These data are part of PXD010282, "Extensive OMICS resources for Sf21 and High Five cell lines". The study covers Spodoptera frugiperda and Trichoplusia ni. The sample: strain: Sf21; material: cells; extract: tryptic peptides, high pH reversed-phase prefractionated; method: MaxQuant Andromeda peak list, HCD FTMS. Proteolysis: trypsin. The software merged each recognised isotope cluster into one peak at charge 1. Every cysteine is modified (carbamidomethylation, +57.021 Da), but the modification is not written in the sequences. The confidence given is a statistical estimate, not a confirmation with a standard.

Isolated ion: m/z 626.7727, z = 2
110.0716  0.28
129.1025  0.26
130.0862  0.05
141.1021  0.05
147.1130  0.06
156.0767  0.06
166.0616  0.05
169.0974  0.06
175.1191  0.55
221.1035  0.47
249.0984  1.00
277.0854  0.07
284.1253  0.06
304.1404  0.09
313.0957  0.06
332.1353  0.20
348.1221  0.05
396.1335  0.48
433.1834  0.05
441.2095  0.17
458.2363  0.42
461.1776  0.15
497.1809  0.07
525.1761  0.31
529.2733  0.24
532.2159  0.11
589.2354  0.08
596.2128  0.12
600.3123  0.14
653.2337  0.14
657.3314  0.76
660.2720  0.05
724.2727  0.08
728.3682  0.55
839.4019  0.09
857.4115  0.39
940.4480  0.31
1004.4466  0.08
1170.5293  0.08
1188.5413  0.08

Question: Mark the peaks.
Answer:
- H immonium, 110.0716
- int AP-28, 141.1021
- int AP, 169.0974
- y1, 175.1191
- a2, 221.1035
- b2, 249.0984
- int M[+15.9949]E, 277.0854
- int PAD, 284.1253
- b3-64, 332.1353
- int M[+15.9949]EA, 348.1221
- b3, 396.1335
- y4-17, 441.2095
- y4, 458.2363
- b4-64, 461.1776
- a4, 497.1809
- b4, 525.1761
- y5, 529.2733
- b5-64, 532.2159
- b6-64, 589.2354
- b5, 596.2128
- y6, 600.3123
- b6, 653.2337
- y7, 657.3314
- b7-64, 660.2720
- b7, 724.2727
- y8, 728.3682
- y9-18, 839.4019
- y9, 857.4115
- y10-64, 940.4480
- y10, 1004.4466

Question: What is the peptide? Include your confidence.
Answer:
* [-17.0265]-QHM[+15.9949]EAGAAPADR (prob. 99%)

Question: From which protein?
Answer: non-specific serine/threonine protein kinase (LOC118270268, A0A9R0EZL8, Spodoptera frugiperda), residues 280 to 291; number of other genes with the same peptide: 2.